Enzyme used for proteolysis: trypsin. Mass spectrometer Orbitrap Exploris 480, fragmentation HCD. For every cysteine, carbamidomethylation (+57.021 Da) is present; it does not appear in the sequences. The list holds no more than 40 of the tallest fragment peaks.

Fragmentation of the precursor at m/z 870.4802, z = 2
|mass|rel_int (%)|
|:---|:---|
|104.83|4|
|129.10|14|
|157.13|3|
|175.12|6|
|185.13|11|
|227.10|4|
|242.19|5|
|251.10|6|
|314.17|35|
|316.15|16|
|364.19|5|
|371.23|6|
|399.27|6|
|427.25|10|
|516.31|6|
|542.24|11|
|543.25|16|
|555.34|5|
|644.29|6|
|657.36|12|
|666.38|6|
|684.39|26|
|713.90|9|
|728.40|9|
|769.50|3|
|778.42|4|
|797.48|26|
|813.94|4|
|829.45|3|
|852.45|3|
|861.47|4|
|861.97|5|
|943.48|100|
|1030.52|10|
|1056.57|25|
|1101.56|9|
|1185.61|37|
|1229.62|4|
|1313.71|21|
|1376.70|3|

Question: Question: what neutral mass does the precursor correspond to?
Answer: (m/z − 1.00728) × 2 = 1738.946 Da.

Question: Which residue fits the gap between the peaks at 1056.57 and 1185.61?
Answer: Spacing 129.04 -> glutamate (E), residue mass 129.04.

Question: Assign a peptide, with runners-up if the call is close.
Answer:
- IAEIKEIPTNDLVER [99%]

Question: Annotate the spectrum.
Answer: 175.12 [y1]; 516.31 [y4]; 943.48 [y8]; 1056.57 [y9]; 1185.61 [y10]; 1313.71 [y11]; 657.36 [y11 2+]; 713.90 [y12 2+]; 778.42 [y13 2+]; 813.94 [y14 2+]; 185.13 [b2]; 314.17 [b3]; 427.25 [b4]; 684.39 [b6]; 797.48 [b7]; 666.38 [b6-H2O]; 157.13 [a2]; 861.47 [precursor-H2O 2+]; 861.97 [precursor-NH3 2+]; 242.19 [internal IK]; 371.23 [internal EIK]
Probably mixed in: SYIFQASNTPAATAAAR [z=2] - 251.10 [b2]; 364.19 [b3]; 728.40 [y8]; 829.45 [y9]; 1030.52 [y11]; 1101.56 [y12]; 1229.62 [y13]; 1376.70 [y14]